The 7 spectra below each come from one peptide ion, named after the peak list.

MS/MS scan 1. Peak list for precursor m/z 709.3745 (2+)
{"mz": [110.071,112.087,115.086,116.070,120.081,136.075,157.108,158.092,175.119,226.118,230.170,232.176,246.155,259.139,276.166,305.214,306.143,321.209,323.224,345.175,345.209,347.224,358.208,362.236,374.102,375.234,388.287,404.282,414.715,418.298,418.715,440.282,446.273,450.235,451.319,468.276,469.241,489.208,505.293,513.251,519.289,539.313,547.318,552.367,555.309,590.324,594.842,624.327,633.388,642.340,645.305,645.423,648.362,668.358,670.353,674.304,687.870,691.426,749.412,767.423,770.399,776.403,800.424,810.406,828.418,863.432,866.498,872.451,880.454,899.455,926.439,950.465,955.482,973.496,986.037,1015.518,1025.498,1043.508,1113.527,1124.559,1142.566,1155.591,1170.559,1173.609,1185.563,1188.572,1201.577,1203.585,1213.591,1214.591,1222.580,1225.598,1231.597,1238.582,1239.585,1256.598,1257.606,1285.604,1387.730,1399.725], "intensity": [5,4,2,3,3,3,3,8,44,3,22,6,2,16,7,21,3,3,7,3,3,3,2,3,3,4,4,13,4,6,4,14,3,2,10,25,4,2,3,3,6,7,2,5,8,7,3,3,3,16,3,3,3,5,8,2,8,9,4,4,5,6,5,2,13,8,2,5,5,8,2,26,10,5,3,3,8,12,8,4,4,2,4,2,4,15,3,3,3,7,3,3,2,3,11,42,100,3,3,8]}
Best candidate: [+304.2071]-YSSWAGSVTR
Conf.: 0.99
Interpreted peaks: 175.119 -> y1 | 276.166 -> y2 | 375.234 -> y3 | 519.289 -> y5 | 590.324 -> y6 | 776.403 -> y7 | 863.432 -> y8 | 950.465 -> y9 | 468.276 -> b1 | 555.309 -> b2 | 642.340 -> b3 | 828.418 -> b4 | 899.455 -> b5 | 1043.508 -> b7 | 157.108 -> y1-H2O | 158.092 -> y1-NH3 | 259.139 -> y2-NH3 | 358.208 -> y3-NH3 | 624.327 -> b3-H2O | 810.406 -> b4-H2O | 1025.498 -> b7-H2O | 1124.559 -> b8-H2O | 440.282 -> a1 | 800.424 -> a4 | 1015.518 -> a7 | 345.175 -> int(GSVT) | 112.087 -> imm. R-NH3 | 136.075 -> imm. Y | 305.214 -> whole tag

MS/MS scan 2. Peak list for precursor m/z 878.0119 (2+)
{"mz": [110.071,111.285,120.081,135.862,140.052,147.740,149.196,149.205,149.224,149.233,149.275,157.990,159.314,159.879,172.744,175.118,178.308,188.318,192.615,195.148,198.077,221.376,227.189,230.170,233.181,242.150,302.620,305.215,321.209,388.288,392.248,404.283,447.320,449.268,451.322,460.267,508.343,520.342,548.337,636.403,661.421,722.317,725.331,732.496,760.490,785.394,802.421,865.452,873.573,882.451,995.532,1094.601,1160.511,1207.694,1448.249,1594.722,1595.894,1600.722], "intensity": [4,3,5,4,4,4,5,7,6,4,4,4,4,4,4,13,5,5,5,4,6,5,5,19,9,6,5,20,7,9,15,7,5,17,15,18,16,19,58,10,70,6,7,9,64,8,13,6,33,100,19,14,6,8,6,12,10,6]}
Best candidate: [+304.2071]-SGVIVLPC[+45.9877]GAGK[+304.2071]
Conf.: 0.90
Interpreted peaks: 451.322 -> y1 | 508.343 -> y2 | 636.403 -> y4 | 785.394 -> y5 | 882.451 -> y6 | 995.532 -> y7 | 1094.601 -> y8 | 1207.694 -> y9 | 392.248 -> b1 | 449.268 -> b2 | 548.337 -> b3 | 661.421 -> b4 | 760.490 -> b5 | 873.573 -> b6 | 520.342 -> a3 | 732.496 -> a5 | 305.215 -> whole tag

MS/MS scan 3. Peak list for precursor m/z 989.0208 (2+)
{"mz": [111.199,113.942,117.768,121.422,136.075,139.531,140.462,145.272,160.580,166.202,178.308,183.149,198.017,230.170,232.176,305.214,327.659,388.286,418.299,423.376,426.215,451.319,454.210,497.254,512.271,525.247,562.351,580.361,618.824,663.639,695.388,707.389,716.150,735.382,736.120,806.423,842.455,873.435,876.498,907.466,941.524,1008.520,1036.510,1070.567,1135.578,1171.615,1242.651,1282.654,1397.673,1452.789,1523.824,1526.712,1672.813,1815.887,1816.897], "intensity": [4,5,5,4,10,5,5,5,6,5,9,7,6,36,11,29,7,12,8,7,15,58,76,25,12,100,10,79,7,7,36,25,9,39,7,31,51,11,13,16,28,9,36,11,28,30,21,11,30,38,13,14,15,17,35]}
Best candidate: [+304.2071]-C[+45.9877]APLATEVFDEK[+304.2071]
Conf.: 0.90
Interpreted peaks: 451.319 -> y1 | 580.361 -> y2 | 695.388 -> y3 | 842.455 -> y4 | 941.524 -> y5 | 1070.567 -> y6 | 1171.615 -> y7 | 1242.651 -> y8 | 1452.789 -> y10 | 1523.824 -> y11 | 454.210 -> b1 | 525.247 -> b2 | 735.382 -> b4 | 806.423 -> b5 | 907.466 -> b6 | 1036.510 -> b7 | 1135.578 -> b8 | 1282.654 -> b9 | 1397.673 -> b10 | 1526.712 -> b11 | 562.351 -> y2-H2O | 426.215 -> a1 | 497.254 -> a2 | 707.389 -> a4 | 1008.520 -> a7 | 512.271 -> int(PLATE) | 305.214 -> whole tag

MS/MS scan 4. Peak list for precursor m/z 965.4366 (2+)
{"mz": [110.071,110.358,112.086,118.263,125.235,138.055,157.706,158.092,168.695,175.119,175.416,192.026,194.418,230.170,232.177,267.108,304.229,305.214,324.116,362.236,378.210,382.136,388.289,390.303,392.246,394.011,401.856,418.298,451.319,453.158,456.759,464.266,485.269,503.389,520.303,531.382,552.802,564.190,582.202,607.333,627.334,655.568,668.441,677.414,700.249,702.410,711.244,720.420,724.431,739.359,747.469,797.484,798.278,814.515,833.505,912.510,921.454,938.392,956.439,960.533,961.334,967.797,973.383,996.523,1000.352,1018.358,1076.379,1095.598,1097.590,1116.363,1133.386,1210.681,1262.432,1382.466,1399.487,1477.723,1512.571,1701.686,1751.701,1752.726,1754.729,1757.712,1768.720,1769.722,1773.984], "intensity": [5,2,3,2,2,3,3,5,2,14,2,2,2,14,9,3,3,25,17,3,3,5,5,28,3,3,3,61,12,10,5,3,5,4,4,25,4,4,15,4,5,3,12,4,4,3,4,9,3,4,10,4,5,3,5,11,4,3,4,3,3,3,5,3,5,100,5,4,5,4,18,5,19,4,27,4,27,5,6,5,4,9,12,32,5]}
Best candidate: [+304.2071]-IIHEDGYSEEEC[+45.9877]R
Conf.: 0.90
Interpreted peaks: 175.119 -> y1 | 324.116 -> y2 | 453.158 -> y3 | 582.202 -> y4 | 711.244 -> y5 | 798.278 -> y6 | 961.334 -> y7 | 1018.358 -> y8 | 1133.386 -> y9 | 1262.432 -> y10 | 1399.487 -> y11 | 700.249 -> y11++ | 1512.571 -> y12 | 418.298 -> b1 | 531.382 -> b2 | 668.441 -> b3 | 797.484 -> b4 | 912.510 -> b5 | 485.269 -> b6++ | 1477.723 -> b10 | 739.359 -> b10++ | 158.092 -> y1-NH3 | 564.190 -> y4-H2O | 1000.352 -> y8-H2O | 1116.363 -> y9-NH3 | 1382.466 -> y11-NH3 | 390.303 -> a1 | 503.389 -> a2 | 267.108 -> int(HE) | 382.136 -> int(HED) | 110.071 -> imm. H | 112.086 -> imm. R-NH3 | 305.214 -> whole tag

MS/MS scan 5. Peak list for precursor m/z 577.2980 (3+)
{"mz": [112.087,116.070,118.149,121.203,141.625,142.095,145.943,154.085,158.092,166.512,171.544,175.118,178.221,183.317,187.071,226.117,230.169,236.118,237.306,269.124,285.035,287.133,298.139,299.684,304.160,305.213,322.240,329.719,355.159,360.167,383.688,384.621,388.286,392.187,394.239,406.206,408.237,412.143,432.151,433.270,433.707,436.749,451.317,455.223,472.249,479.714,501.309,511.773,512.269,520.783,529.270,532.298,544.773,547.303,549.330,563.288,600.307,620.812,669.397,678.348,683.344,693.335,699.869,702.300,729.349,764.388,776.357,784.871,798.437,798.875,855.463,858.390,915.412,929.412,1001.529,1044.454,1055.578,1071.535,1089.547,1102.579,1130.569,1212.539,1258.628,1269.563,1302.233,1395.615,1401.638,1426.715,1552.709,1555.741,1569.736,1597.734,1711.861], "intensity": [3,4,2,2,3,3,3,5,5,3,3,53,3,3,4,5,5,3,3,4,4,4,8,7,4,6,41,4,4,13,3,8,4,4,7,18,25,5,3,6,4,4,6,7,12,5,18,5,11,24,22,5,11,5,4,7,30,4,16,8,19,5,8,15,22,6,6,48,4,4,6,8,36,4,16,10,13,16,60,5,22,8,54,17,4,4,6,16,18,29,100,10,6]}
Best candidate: [+304.2071]-RGPAEGEEAGPAER
Conf.: 0.99
Interpreted peaks: 175.118 -> y1 | 304.160 -> y2 | 472.249 -> y4 | 529.270 -> y5 | 600.307 -> y6 | 729.349 -> y7 | 858.390 -> y8 | 915.412 -> y9 | 1044.454 -> y10 | 1212.539 -> y12 | 1269.563 -> y13 | 408.237 -> b5++ | 436.749 -> b6++ | 1001.529 -> b7 | 1130.569 -> b8 | 1258.628 -> b10 | 678.348 -> b11++ | 1426.715 -> b12 | 158.092 -> y1-NH3 | 287.133 -> y2-NH3 | 455.223 -> y4-NH3 | 501.309 -> b2-NH3 | 299.684 -> b3-NH3++ | 669.397 -> b4-NH3 | 798.437 -> b5-NH3 | 855.463 -> b6-NH3 | 620.812 -> b10-H2O++ | 1102.579 -> a8 | 187.071 -> int(EG) | 226.117 -> int(GPA) | 298.139 -> int(PAE) | 355.159 -> int(GPAE) | 112.087 -> imm. R-NH3 | 305.213 -> whole tag

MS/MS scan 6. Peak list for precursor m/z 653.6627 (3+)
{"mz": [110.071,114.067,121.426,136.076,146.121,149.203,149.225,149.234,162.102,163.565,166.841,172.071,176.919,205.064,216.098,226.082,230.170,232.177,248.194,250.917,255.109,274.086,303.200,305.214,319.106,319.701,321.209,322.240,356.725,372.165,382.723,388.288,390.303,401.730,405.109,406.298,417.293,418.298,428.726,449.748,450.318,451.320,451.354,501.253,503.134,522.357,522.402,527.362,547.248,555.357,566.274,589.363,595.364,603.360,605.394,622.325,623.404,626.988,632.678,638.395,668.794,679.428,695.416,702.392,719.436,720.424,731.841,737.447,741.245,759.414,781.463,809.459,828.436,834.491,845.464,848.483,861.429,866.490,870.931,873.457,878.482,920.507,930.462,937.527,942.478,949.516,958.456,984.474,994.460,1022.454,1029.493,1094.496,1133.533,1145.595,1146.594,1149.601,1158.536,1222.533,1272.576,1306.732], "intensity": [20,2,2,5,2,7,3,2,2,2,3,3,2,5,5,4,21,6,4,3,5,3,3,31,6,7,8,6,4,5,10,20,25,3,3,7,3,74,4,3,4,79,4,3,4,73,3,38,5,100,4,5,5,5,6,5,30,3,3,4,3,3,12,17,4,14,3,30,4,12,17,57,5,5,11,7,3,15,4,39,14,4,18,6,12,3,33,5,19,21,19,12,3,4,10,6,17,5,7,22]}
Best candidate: [+304.2071]-IHM[+15.9949]GNC[+45.9877]AENTAK[+304.2071]
Conf.: 0.90
Interpreted peaks: 451.320 -> y1 | 522.357 -> y2 | 623.404 -> y3 | 737.447 -> y4 | 866.490 -> y5 | 937.527 -> y6 | 418.298 -> b1 | 555.357 -> b2 | 702.392 -> b3 | 759.414 -> b4 | 873.457 -> b5 | 1022.454 -> b6 | 547.248 -> b7++ | 1222.533 -> b8 | 668.794 -> b9++ | 605.394 -> y3-H2O | 303.200 -> y3-H2O++ | 719.436 -> y4-H2O | 720.424 -> y4-NH3 | 848.483 -> y5-H2O | 920.507 -> y6-NH3 | 638.395 -> b3-CH4SO | 695.416 -> b4-CH4SO | 809.459 -> b5-CH4SO | 958.456 -> b6-CH4SO | 1029.493 -> b7-CH4SO | 1158.536 -> b8-CH4SO | 1272.576 -> b9-CH4SO | 390.303 -> a1 | 527.362 -> a2 | 845.464 -> a5 | 994.460 -> a6 | 172.071 -> int(GN) | 205.064 -> int(M[+15.9949]G) | 216.098 -> int(NT) | 319.106 -> int(M[+15.9949]GN) | 110.071 -> imm. H | 305.214 -> whole tag

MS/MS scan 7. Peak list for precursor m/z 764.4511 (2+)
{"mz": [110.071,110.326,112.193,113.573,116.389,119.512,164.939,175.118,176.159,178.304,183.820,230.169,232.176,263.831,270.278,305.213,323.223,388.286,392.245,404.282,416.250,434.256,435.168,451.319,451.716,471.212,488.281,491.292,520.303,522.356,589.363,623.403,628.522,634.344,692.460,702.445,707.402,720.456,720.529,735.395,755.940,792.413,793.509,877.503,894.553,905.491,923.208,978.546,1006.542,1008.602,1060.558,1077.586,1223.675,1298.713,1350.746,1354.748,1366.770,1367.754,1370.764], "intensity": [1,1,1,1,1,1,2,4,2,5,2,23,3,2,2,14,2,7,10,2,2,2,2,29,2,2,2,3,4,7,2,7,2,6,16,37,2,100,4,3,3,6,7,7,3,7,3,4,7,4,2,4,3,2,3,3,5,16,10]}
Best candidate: [+304.2071]-SQNTGLTAK[+304.2071]
Conf.: 0.99
Interpreted peaks: 451.319 -> y1 | 522.356 -> y2 | 623.403 -> y3 | 793.509 -> y5 | 894.553 -> y6 | 1008.602 -> y7 | 392.245 -> b1 | 520.303 -> b2 | 634.344 -> b3 | 735.395 -> b4 | 792.413 -> b5 | 905.491 -> b6 | 1006.542 -> b7 | 1077.586 -> b8 | 1060.558 -> b8-NH3 | 707.402 -> a4 | 877.503 -> a6 | 978.546 -> a7 | 755.940 -> prec-NH3++ | 305.213 -> whole tag

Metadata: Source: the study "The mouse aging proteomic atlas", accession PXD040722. The sample was obtained from Mus musculus. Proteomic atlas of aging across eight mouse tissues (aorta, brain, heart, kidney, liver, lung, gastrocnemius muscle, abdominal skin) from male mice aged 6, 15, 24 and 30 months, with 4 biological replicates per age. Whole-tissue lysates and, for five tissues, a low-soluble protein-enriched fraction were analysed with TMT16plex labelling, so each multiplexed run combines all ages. The peptides come from proteins digested with trypsin. Spectrometer: Orbitrap Fusion Lumos.